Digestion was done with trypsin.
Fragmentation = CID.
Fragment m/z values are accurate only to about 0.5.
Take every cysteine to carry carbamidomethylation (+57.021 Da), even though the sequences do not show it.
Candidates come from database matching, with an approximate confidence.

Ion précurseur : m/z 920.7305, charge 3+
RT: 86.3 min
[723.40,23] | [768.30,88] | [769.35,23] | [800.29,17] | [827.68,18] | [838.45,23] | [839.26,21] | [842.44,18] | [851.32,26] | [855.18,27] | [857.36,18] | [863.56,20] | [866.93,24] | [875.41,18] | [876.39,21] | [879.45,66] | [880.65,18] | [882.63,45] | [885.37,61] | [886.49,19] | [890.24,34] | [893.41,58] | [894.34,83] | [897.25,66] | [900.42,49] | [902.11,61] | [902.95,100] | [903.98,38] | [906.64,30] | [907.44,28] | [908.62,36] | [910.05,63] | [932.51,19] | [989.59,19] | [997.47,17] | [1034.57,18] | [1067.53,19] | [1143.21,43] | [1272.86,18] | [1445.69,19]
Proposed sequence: TESSAPIFNMEDIEEGIEGYEDER, low, 60%; other, low, 40%
Peak assignments: 768.30 is y(6); 769.35 is y(6) 13C; 838.45 is b(15)-H2O(2+); 866.93 is b(16)-H2O(2+); 897.25 is y(7); 932.51 is b(17)(2+); 1067.53 is y(9); 1143.21 is y(19)(2+)